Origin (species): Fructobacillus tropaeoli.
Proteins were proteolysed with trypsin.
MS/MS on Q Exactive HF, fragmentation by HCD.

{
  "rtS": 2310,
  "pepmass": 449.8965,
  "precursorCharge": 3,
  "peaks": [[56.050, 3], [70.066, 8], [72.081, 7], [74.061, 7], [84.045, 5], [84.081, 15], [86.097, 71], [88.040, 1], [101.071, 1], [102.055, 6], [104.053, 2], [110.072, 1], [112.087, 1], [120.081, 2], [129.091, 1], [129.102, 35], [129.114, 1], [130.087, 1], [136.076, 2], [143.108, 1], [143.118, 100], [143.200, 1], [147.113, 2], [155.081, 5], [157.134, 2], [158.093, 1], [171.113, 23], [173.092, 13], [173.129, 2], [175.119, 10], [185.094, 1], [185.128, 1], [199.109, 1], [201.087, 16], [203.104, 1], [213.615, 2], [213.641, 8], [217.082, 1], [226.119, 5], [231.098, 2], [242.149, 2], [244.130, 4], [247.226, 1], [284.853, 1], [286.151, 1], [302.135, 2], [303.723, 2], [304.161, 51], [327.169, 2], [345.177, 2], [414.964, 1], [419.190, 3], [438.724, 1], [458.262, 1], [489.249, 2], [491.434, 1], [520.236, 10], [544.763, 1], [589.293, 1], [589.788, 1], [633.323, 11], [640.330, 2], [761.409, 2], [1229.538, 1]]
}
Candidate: GLAETDKLTDER (confidence 99%)
Theoretical neutral mass: 1346.6678 Da | Precursor mass error: -0.1 ppm | Bonds covered: 10 of 11 | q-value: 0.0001 | Taxon: Fructobacillus tropaeoli | Stretches of unproven order: G1-L2
Matched peaks: a2 143.118, imm L/I 86.097, y2 304.161, b2 171.113, AE internal 201.087, imm K-NH3 84.081, AE-CO internal 173.092, y5 633.323, y1 175.119, y4 520.236, imm T 74.061, imm E 102.055, imm E-H2O 84.045, DK internal 244.130, y3 419.190, TDK internal 345.177, TDK-H2O internal 327.169, b3 242.149, y6 761.409, LA-CO internal 157.134, AET internal 302.135, ET internal 231.098, y8++ 489.249, y1-NH3 158.093, y9-H2O++ 544.763, TDKL internal 458.262, TD internal 217.082, y10++ 589.293, y7++ 438.724, ET-CO internal 203.104, imm R 129.114, y2-H2O 286.151, imm D 88.040, LA internal 185.128, imm R-NH3 112.087